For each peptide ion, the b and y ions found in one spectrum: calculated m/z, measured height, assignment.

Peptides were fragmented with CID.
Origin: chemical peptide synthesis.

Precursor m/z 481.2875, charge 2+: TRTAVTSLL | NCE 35
215.62	1	b4++
245.19	7	y2
258.16	2	b2
265.16	1	b5++
315.68	1	b6++
359.20	7	b7++
359.20	7	b3
415.74	100	b8++
430.24	2	b4
433.27	20	y4
529.31	27	b5
532.33	2	y5
603.37	1	y6
630.36	15	b6
704.42	2	y7
717.39	21	b7
830.47	32	b8
860.52	1	y8

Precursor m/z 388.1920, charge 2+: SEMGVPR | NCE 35
175.12	1	y1
217.08	51	b2
272.17	20	y2
280.15	10	y5++
344.68	1	y6++
348.12	13	b3
371.24	8	y3
405.14	2	b4
428.26	42	y4
504.21	14	b5
559.30	100	y5
601.27	1	b6
688.34	1	y6

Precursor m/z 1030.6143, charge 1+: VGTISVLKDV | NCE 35
361.21	6	y3
371.23	3	b4
458.26	3	b5
474.29	17	y4
557.33	12	b6
573.36	7	y5
660.39	17	y6
670.41	13	b7
773.48	3	y7
798.51	23	b8
874.52	4	y8
913.54	100	b9
931.55	13	y9

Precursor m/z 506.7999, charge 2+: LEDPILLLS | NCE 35
219.13	30	y2
243.13	9	b2
332.22	35	y3
358.16	6	b3
445.30	37	y4
558.39	1	y5
568.30	37	b5
655.44	5	y6
681.38	68	b6
770.47	11	y7
794.47	100	b7
899.51	3	y8
907.55	32	b8

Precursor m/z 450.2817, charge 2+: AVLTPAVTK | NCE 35
147.11	1	y1
171.11	27	b2
248.16	2	y2
258.16	1	y5++
284.20	11	b3
347.23	1	y3
365.23	14	y7++
385.24	10	b4
414.76	1	y8++
418.27	1	y4
482.30	1	b5
515.32	18	y5
553.33	1	b6
616.37	31	y6
652.40	2	b7
729.45	100	y7
753.45	1	b8
828.52	1	y8

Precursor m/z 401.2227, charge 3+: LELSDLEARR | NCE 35
166.11	1	y2++
175.12	3	y1
201.63	1	y3++
243.13	23	b2
266.15	1	y4++
322.70	5	y5++
331.22	1	y2
356.22	2	b3
380.21	1	y6++
423.73	10	y7++
443.25	1	b4
480.27	100	y8++
514.27	1	b9++
531.30	1	y4
544.79	16	y9++
558.28	1	b5
644.38	1	y5
671.36	1	b6
800.40	1	b7

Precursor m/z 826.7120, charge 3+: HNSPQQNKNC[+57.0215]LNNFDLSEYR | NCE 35
234.12	1	y3++
252.11	12	b2
282.63	1	b5++
338.18	39	y2
339.14	15	b3
436.19	1	b4
465.22	1	y7++
467.22	5	y3
522.24	1	y8++
524.75	6	b9++
554.26	19	y4
564.25	9	b5
604.76	6	b10++
635.81	3	y10++
661.31	8	b11++
667.34	50	y5
692.31	18	b6
715.82	2	y11++
718.33	11	b12++
772.84	4	y12++
775.35	17	b13++
782.37	39	y6
806.35	12	b7
836.89	1	y13++
893.91	5	y14++
906.40	32	b15++
929.44	26	y7
934.45	9	b8
957.94	3	y15++
1006.46	3	b17++
1021.97	2	y16++
1043.48	27	y8
1048.49	4	b9
1070.98	100	b18++
1157.52	37	y9
1208.52	1	b10
1270.61	8	y10
1321.61	2	b11
1430.64	8	y11
1435.65	1	b12
1544.68	8	y12
1549.69	1	b13
1672.77	1	y13
1786.82	1	y14

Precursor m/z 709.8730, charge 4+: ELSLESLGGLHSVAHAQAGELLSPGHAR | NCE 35
243.13	3	b2
246.16	1	y2
246.47	1	y7+++
269.15	9	y5++
284.17	1	y8+++
312.66	12	y6++
330.17	4	b3
346.19	1	y10+++
369.21	1	y7++
383.21	2	y3
412.55	1	y12+++
425.75	12	y8++
436.23	1	y13+++
440.24	6	y4
443.25	2	b4
490.27	1	y9++
518.78	2	y10++
534.61	1	b16+++
537.29	34	y5
538.62	8	y16+++
554.30	10	y11++
567.63	3	y17+++
568.80	2	b11++
572.29	3	b5
577.30	1	b17+++
613.32	7	y18+++
618.33	4	y12++
624.32	31	y6
651.01	7	y19+++
653.85	6	y13++
659.32	2	b6
661.85	3	b13++
663.00	3	b20+++
689.03	70	y21+++
722.38	3	y14++
726.72	16	y22+++
737.41	7	y7
738.39	3	b22+++
755.73	100	y23+++
757.89	6	y15++
765.90	4	b15++
767.40	7	b23+++
772.41	2	b7
801.42	2	b16++
807.43	1	y16++
829.43	3	b8
850.49	6	y8
850.95	6	y17++
865.45	98	b17++
865.45	98	y26+++
886.45	3	b9
903.15	2	y27+++
919.47	3	y18++
976.02	2	y19++
979.53	3	y9
994.00	9	b20++
1004.53	2	y20++
1033.04	4	y21++
1036.55	1	y10
1050.54	15	b21++
1089.58	1	y22++
1107.59	9	y11
1133.10	3	y23++
1136.59	1	b11
1223.63	1	b12
1235.65	1	y12
1322.70	1	b13
1393.73	1	b14

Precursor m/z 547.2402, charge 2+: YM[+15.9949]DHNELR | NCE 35
175.12	14	y1
266.15	1	y4++
282.10	1	b4++
288.20	30	y2
311.11	14	b2
334.68	17	y5++
339.12	1	b5++
392.19	49	y6++
403.64	1	b6++
417.25	11	y3
426.13	17	b3
460.18	4	b7++
465.71	38	y7++
531.29	39	y4
563.19	7	b4
668.35	48	y5
677.23	6	b5
783.37	100	y6
806.28	24	b6
919.36	11	b7
930.41	36	y7

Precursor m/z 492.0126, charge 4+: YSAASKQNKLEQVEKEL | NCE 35
195.12	1	y3++
251.10	11	b2
261.14	1	y2
309.18	1	y5++
322.14	1	b3
372.55	1	y9+++
373.21	1	y6++
389.24	1	y3
393.18	1	b4
407.55	1	b11+++
410.56	1	y10+++
450.23	4	b12+++
453.25	4	y11+++
480.21	4	b5
483.26	9	b13+++
495.95	1	y12+++
518.28	5	y4
524.96	8	y13+++
526.27	1	b14+++
546.30	1	b10++
558.32	1	y9++
601.33	51	y16+++
608.30	1	b6
611.98	100	b16+++
615.34	2	y10++
617.35	5	y5
674.85	3	b12++
679.37	3	y11++
724.38	1	b13++
736.36	1	b7
743.42	1	y12++
745.41	1	y6
786.93	1	y13++
788.90	1	b14++
822.45	1	y14++
850.41	1	b8
852.95	1	b15++
874.45	1	y7
917.47	1	b16++
987.54	1	y8
1091.58	1	b10

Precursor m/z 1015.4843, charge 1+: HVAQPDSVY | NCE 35
308.17	1	b3
368.18	1	y3
436.23	40	b4
483.21	1	y4
533.28	1	b5
580.26	42	y5
648.31	18	b6
708.32	9	y6
735.34	16	b7
779.36	8	y7
834.41	100	b8
878.43	1	y8

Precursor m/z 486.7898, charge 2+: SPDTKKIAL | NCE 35
132.10	1	y1
185.09	19	b2
203.14	17	y2
222.66	1	y4++
265.13	1	b5++
286.71	1	y5++
300.12	21	b3
316.22	2	y3
329.18	5	b6++
337.23	32	y6++
385.72	14	b7++
394.75	100	y7++
401.17	9	b4
421.24	99	b8++
443.27	81	y8++
444.32	13	y4
529.26	7	b5
572.41	18	y5
657.36	30	b6
673.46	54	y6
770.44	30	b7
788.49	28	y7
841.48	10	b8
885.54	1	y8